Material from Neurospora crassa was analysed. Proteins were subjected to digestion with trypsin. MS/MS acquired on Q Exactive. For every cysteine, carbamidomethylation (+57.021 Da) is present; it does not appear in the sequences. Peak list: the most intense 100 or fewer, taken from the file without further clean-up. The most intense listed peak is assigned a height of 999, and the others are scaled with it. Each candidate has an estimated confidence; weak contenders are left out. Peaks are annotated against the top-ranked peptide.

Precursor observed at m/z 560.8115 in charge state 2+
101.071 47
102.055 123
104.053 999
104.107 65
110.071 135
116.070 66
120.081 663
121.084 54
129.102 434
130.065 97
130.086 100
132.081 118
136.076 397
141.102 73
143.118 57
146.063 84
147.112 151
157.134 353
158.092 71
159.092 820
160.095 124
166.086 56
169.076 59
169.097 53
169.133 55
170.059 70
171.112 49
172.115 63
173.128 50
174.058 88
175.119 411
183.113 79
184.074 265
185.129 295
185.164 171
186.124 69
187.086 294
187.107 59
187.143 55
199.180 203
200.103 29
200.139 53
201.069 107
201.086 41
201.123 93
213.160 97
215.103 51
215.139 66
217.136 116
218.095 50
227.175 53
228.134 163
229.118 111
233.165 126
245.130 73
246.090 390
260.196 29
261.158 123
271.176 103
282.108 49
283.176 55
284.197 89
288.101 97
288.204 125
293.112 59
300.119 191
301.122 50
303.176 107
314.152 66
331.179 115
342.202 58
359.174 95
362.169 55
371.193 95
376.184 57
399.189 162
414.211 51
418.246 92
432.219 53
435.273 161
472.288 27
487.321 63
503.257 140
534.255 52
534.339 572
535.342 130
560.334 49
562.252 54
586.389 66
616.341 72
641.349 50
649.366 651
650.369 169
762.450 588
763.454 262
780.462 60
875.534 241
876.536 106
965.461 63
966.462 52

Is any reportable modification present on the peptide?
No, nothing to report.

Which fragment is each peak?
175.119 [y(1) +R]; 288.204 [y(2) +L]; 435.273 [y(3) +F]; 534.339 [y(4) +V]; 649.366 [y(5) +D]; 762.450 [y(6) +L]; 875.534 [y(7) +L]; 246.090 [b(3) +GGM]; 359.174 [b(4) +L]; 158.092 [y(1)-NH3]; 271.176 [y(2)-NH3]; 418.246 [y(3)-NH3]; 218.095 [a(3)]; 331.179 [a(4)]; 342.202 [internal LLD]; 362.169 [internal DVF]; 104.053 [immonium M]; 120.081 [immonium F]; 121.084 [immonium F M+1]; 535.342 [y(4) M+1]; 650.369 [y(5) M+1]; 763.454 [y(6) M+1]; 876.536 [y(7) M+1]

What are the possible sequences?
GGMLLDVFLR
Assignment confidence: almost certain